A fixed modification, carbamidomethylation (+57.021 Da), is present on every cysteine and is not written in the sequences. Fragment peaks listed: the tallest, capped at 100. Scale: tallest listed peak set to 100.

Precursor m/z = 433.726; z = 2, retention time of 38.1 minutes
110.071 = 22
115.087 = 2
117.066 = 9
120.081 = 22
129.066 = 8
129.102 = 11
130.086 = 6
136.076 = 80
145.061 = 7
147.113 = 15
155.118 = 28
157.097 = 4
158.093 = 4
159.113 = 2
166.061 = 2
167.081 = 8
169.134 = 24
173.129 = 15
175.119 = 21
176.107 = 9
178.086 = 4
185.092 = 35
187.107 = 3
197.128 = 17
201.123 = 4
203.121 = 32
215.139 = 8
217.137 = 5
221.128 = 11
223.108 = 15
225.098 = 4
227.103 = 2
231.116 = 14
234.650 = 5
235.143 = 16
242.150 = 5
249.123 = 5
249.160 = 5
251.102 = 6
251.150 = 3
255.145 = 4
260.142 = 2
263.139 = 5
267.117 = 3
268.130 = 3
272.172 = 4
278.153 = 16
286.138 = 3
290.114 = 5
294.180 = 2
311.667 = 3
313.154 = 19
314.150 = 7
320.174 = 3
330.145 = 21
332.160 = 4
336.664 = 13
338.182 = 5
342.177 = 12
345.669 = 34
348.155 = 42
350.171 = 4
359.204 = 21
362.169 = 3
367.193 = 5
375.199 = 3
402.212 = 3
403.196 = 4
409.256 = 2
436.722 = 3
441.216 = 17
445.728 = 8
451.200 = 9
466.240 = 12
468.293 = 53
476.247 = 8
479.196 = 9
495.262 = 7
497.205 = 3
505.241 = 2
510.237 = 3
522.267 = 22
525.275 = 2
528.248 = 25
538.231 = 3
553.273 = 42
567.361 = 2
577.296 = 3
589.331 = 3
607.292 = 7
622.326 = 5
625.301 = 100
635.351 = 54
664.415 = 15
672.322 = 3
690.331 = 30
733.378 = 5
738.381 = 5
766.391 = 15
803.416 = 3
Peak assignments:
147.113,y1 +K
278.153,y2 +M
441.216,y3 +Y
528.248,y4 +S
625.301,y5 +P
313.154,y5^2+
738.381,y6 +I
129.066,b2 +GA
242.150,b3 +I
129.102,y1-H2O
130.086,y1-NH3
260.142,y2-H2O
510.237,y4-H2O
607.292,y5-H2O
330.145,int(PSY-H2O)
348.155,int(PSY)
479.196,int(PSYM)
136.076,immonium Y
Sequences that fit:
* GAIPSYMK (high)
Chemical formula: C39H63N9O11S; Backbone bonds with an ion: 6 of 7; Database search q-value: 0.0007; From protein: Serine/threonine-protein kinase 38 (Stk38, Q91VJ4); Precursor neutral mass: 865.437 Da; Residues the ladder does not order: G1-A2
Further peaks fit a co-eluting peptide: GSYVSIHSSGFR (3+, m/z 432.88): b2 145.061, y1 175.119, y4 466.240, y5 553.273, y6 690.331, y7 803.416

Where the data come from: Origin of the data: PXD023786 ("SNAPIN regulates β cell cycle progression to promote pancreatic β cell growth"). The origin of the sample is Mus musculus. Recorded for this sample: strain: Min6; material: pancreatic beta cell line cells; treatment: anti-Flag pull-down; extract: Flag immunoprecipitation eluate. Proteolysis was carried out with trypsin. The fragmentation method was HCD, and the measurements were made on Orbitrap Fusion Lumos.